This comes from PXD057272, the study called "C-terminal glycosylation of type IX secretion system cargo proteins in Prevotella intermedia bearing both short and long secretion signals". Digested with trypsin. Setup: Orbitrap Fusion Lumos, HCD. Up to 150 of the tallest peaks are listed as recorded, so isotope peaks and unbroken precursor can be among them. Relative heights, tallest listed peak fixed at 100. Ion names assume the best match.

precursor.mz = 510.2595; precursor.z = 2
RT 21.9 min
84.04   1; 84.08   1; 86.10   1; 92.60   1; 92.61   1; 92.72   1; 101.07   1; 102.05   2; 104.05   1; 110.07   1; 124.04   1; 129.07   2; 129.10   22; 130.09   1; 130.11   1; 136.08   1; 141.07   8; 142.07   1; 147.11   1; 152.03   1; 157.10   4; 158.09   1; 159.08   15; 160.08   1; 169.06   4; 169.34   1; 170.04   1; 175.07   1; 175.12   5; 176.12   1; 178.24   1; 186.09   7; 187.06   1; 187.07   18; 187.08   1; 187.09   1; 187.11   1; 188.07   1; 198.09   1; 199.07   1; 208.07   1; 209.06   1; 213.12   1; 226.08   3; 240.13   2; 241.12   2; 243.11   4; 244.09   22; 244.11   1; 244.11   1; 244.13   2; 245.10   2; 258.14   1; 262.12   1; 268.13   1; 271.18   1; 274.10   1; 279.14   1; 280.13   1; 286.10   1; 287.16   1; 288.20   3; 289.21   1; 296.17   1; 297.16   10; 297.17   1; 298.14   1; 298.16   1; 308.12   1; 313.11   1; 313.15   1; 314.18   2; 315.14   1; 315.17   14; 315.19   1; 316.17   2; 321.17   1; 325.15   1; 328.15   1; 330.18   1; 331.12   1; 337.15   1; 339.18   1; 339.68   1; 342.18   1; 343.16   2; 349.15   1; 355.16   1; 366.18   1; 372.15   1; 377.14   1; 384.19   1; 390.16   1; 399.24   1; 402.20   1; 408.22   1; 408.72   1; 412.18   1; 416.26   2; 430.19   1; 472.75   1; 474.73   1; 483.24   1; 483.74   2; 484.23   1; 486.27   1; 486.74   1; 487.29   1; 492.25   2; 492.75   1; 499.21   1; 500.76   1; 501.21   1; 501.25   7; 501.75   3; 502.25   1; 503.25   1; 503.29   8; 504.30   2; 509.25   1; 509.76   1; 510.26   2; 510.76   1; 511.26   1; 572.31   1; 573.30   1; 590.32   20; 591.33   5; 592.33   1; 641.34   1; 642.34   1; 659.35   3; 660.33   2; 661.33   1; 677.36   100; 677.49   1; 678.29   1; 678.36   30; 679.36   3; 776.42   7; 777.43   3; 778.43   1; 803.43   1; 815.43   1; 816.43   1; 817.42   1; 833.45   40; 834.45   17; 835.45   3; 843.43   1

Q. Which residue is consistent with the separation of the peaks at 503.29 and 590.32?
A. The peaks are 87.03 apart, matching serine (S) with residue mass 87.03.

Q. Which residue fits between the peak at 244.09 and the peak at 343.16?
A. Gap 99.07: valine (V), residue mass 99.07.

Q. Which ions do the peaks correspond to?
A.
mz,ion
175.12,y(1) +R
288.20,y(2) +I
416.26,y(3) +Q
503.29,y(4) +S
590.32,y(5) +S
677.36,y(6) +S
339.18,y(6) 2+
776.42,y(7) +V
833.45,y(8) +G
187.07,b(2) +GQ(deam)
244.09,b(3) +G
343.16,b(4) +V
430.19,b(5) +S
158.09,y(1)-NH3
271.18,y(2)-NH3
399.24,y(3)-NH3
486.27,y(4)-NH3
572.31,y(5)-H2O
573.30,y(5)-NH3
659.35,y(6)-H2O
660.33,y(6)-NH3
330.18,y(6)-H2O 2+
815.43,y(8)-H2O
816.43,y(8)-NH3
408.22,y(8)-H2O 2+
169.06,b(2)-H2O
170.04,b(2)-NH3
226.08,b(3)-H2O
325.15,b(4)-H2O
412.18,b(5)-H2O
499.21,b(6)-H2O
159.08,a(2)
315.17,a(4)
402.20,a(5)
501.25,parent-H2O 2+
510.26,parent 2+
129.10,GV-CO internal
157.10,GV internal
175.07,SS internal
187.11,VS internal
244.13,GVS internal
390.16,SSSQ internal
84.04,immonium Q-NH3
86.10,immonium L/I
101.07,immonium Q
130.11,GV-CO internal isotope
160.08,a(2) isotope
176.12,y(1) isotope
289.21,y(2) isotope
316.17,a(4) isotope
339.68,y(6) 2+ isotope
408.72,y(8)-H2O 2+ isotope
501.75,parent-H2O 2+ isotope
502.25,parent-H2O 2+ 2nd isotope
504.30,y(4) isotope
510.76,parent 2+ isotope
511.26,parent 2+ 2nd isotope
591.33,y(5) isotope
592.33,y(5) 2nd isotope
661.33,y(6)-NH3 isotope
678.36,y(6) isotope
679.36,y(6) 2nd isotope
777.43,y(7) isotope
778.43,y(7) 2nd isotope
817.42,y(8)-NH3 isotope
834.45,y(8) isotope
835.45,y(8) 2nd isotope

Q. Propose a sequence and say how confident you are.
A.
* GQ(deam)GVSSSQIR (confidence 95%)

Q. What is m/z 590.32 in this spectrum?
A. That peak, m/z 590.32, is y(5): the last 5 residues (SSQIR), charge 1+.

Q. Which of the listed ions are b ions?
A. b2, b3, b4 and b5.

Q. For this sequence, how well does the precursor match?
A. theoretical_mz=510.2594; error=+0.1 ppm.

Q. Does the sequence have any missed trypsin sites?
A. No site was missed.